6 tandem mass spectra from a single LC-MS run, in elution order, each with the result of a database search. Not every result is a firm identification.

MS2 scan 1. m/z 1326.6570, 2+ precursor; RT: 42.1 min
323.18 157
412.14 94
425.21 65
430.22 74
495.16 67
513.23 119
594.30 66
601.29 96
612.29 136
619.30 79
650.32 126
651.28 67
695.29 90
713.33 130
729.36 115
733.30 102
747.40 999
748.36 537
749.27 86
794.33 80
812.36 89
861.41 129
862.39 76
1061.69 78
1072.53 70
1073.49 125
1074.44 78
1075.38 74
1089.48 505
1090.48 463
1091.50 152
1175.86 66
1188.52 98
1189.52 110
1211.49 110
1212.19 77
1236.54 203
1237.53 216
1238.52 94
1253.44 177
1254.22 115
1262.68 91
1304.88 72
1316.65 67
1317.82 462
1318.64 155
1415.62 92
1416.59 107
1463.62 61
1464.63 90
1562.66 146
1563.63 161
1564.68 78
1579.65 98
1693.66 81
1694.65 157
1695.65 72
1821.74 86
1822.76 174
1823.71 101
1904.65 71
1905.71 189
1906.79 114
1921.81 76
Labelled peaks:
425.21  y(3) +YDK
650.32  y(5) +PK
747.40  y(6) +P
1237.53  y(10)
1464.63  y(12) +QV
733.30  y(12)²⁺
1579.65  y(13) +D
1694.65  y(14) +D
1822.76  y(15) +K
1921.81  y(16) +V
1061.69  y(18)²⁺ +VT
1175.86  y(21)²⁺ +GAT
1211.49  y(22)²⁺ +A
430.22  b(5)
1073.49  b(11)
1188.52  b(12) +D
1316.65  b(13) +Q
1415.62  b(14) +V
1562.66  b(15) +F
1905.71  b(18) +PMN(+0.98)
729.36  y(6)-H2O
1072.53  y(9)-H2O
412.14  b(5)-H2O
513.23  b(6)-H2O
612.29  b(7)-H2O
713.33  b(8)-H2O
812.36  b(9)-H2O
1317.82  parent-H2O²⁺
651.28  y(5) iso1
748.36  y(6) iso1
1074.44  b(11) iso1
1238.52  y(10) iso1
1563.63  b(15) iso1
1695.65  y(14) iso1
1823.71  y(15) iso1
1906.79  b(18) iso1
Leading candidate: TEAGATVTVKDDQVFPMN(+0.98)PPKYDK 0.75; alternatively TEAGATVTVKDDQ(+0.98)VFPMNPPKYDK 0.10
Source protein: Myosin-1 (MYH1, P12882); Protein positions: 64-87; Neutral mass: 2651.299 Da

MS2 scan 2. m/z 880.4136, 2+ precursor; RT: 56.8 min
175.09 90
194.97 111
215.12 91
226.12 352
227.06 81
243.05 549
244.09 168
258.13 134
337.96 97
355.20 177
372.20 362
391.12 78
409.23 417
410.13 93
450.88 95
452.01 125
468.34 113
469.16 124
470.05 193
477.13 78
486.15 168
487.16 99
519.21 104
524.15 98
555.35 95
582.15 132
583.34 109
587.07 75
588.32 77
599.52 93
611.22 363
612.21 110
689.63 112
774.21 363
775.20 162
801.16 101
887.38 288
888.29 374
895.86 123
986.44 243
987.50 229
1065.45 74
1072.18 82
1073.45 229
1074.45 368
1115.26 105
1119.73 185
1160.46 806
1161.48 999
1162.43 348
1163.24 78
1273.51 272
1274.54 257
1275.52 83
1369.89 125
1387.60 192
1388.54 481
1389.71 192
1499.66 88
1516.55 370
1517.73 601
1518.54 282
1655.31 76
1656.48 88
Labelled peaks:
175.09  y(1) +R
409.23  y(3) +SF
524.15  y(4) +D
611.22  y(5) +S
887.38  y(7) +LY
1073.45  y(9) +SV
1160.46  y(10) +S
1273.51  y(11) +I
1388.54  y(12) +N(+0.98)
1517.73  y(13) +E
243.05  b(2) +NQ
372.20  b(3) +E
391.12  y(3)-H2O
1499.66  y(13)-H2O
226.12  b(2)-NH3
355.20  b(3)-NH3
469.16  b(4)-H2O
470.05  b(4)-NH3
582.15  b(5)-H2O
215.12  a(2)
774.21  y(6) or b(7)
986.44  y(8) or b(9)
410.13  y(3) iso1
612.21  y(5) iso1
1274.54  y(11) iso1
1389.71  y(12) iso1
1518.54  y(13) iso1
Leading candidate: NQEN(+0.98)ISSVLYSDSFR 0.65; alternatively NQENISSVLYSDSFR with an M+1 precursor 0.10
Neutral mass: 1758.813 Da

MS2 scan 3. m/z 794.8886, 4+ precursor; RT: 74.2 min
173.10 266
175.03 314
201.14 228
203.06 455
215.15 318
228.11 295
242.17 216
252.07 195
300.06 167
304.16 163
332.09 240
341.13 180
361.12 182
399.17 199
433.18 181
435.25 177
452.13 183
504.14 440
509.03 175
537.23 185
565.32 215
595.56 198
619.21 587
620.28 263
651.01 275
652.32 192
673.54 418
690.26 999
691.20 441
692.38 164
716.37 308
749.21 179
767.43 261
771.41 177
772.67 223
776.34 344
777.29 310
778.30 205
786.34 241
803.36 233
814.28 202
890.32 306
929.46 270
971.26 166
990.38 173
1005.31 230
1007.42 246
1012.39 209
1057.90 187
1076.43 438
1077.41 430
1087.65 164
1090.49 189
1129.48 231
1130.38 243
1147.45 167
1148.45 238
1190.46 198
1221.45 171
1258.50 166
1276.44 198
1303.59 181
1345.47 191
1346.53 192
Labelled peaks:
175.03  y(1) +R
304.16  y(2) +E
433.18  y(3) +E
504.14  y(4) +A
619.21  y(5) +D
690.26  y(6) +A
803.36  y(7) +L
890.32  y(8) +S
1005.31  y(9) +D
1076.43  y(10) +A
1276.44  y(12) +AE
332.09  b(3) +MVT
1190.46  b(10)
1303.59  b(11) +L
652.32  b(11)²⁺
716.37  b(12)²⁺ +Q
786.34  y(7)-NH3
1258.50  y(12)-H2O
203.06  a(2)
620.28  y(5) iso1
691.20  y(6) iso1
Leading candidate: MVTLMQEKNDLQLQVQAEADSLADAEER with an M+1 precursor 0.98
Calculated mass: 3174.5173 Da; Intensity explained: 41%; Bonds covered: 15 of 27; Source protein: Myosin-1 (MYH1, P12882); Protein positions: 881-908; Neutral mass: 3175.525 Da (M+1 peak)

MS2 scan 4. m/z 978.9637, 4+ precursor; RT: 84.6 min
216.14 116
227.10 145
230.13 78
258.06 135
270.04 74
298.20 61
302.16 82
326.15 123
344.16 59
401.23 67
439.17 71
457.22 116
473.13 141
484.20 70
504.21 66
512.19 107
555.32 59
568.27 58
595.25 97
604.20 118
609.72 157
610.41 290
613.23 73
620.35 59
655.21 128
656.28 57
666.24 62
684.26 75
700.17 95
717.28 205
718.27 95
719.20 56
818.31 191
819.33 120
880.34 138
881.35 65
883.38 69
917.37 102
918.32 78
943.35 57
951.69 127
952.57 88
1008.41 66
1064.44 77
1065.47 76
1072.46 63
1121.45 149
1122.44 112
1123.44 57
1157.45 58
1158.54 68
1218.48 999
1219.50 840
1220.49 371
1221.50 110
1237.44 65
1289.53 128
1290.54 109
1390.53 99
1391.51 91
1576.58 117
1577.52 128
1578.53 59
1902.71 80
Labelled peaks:
439.17  y(3) +YEK
568.27  y(4) +E
655.21  y(5) +S
818.31  y(6) +Y
917.37  y(7) +V
1064.44  y(8) +F
1121.45  y(9) +G
1218.48  y(10) +P
609.72  y(10)²⁺
1289.53  y(11) +A
1390.53  y(12) +T
1576.58  y(14) +GE
216.14  b(2) +SQ
344.16  b(3) +Q
473.13  b(4) +E
604.20  b(5) +M
717.28  b(6) +L
880.34  b(7) +Y
1008.41  b(8) +Q
555.32  b(9)²⁺ +T
1237.44  b(10) +Q
258.06  y(2)-H2O
326.15  b(3)-H2O
700.17  b(6)-NH3
656.28  y(5) iso1
718.27  b(6) iso1
819.33  y(6) iso1
881.35  b(7) iso1
1122.44  y(9) iso1
1219.50  y(10) iso1
1290.54  y(11) iso1
1391.51  y(12) iso1
1577.52  y(14) iso1
Leading candidate: SQQEMLYQTQVTAFVQEPKVGETAPGFVYSEYEK with an M+1 precursor 0.40; alternatively SQQEMLYQTQVTAFVQ(+0.98)EPKVGETAPGFVYSEYEK 0.35; alternatively SQQEMLYQTQ(+0.98)VTAFVQEPKVGETAPGFVYSEYEK 0.10
Source protein: Titin (TTN, Q8WZ42); Protein positions: 1183-1216; Neutral mass: 3911.826 Da (M+1 peak)

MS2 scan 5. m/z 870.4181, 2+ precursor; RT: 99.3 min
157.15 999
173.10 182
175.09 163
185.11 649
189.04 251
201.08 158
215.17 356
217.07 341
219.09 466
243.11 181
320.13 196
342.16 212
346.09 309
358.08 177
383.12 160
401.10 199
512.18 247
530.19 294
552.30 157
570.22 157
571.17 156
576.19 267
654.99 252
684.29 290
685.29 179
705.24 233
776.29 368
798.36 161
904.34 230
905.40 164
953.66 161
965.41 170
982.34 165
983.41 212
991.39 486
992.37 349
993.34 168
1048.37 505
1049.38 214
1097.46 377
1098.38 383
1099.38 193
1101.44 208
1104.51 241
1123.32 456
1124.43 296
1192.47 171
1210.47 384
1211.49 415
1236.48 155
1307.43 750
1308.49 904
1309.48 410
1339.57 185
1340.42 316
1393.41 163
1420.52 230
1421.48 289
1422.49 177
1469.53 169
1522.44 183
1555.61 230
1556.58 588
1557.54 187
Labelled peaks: none made
Leading candidate: none found
Neutral mass: 1738.822 Da

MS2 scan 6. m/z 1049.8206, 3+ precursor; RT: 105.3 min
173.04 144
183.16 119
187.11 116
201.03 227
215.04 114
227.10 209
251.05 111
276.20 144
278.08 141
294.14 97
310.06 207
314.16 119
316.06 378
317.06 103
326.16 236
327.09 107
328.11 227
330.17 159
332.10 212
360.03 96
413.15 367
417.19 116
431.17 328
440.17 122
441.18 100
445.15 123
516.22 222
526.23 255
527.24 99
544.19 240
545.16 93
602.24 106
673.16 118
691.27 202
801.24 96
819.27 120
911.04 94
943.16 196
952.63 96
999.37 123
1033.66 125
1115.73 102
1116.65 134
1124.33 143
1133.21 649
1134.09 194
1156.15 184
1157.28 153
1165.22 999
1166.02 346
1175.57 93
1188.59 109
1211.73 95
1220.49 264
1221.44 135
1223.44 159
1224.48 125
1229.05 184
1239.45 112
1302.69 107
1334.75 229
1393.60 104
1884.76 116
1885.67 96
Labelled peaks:
278.08  y(2) +MK
1223.44  y(10)
1393.60  y(12) +GI
1884.76  y(17)
943.16  y(17)²⁺
999.37  y(18)²⁺ +I
1116.65  y(20)²⁺ +SF
1165.22  y(21)²⁺ +P
1229.05  y(22)²⁺ +Q
1302.69  y(23)²⁺ +F
201.03  b(2) +CP
330.17  b(3) +E
431.17  b(4) +T
544.19  b(5) +L
691.27  b(6) +F
819.27  b(7) +Q
1156.15  y(21)-H2O²⁺
413.15  b(4)-H2O
526.23  b(5)-H2O
801.24  b(7)-H2O
173.04  a(2)
516.22  a(5)
527.24  b(5)-H2O iso1
545.16  b(5) iso1
1224.48  y(10) iso1
1885.67  y(17) iso1
Leading candidate: CPETLFQPSFIGM(+15.99)ESAGIHETTYNSIMK 0.50; alternatively CPETLFQPSFIGMESAGIHETTYNSIM(+15.99)K 0.40
Neutral mass: 3146.440 Da

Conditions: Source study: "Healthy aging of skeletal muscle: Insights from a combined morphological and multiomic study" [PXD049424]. In terms of species, the sample is from Homo sapiens. Recorded for this sample: material: skeletal muscle biopsy; clinical group: healthy (no neuromuscular disorder); extract: whole tissue protein lysate, tryptic digest. The digest was prepared with trypsin. Spectra from Orbitrap Fusion Lumos, fragmentation method HCD. MS2 resolution: low (0.5 m/z tolerance).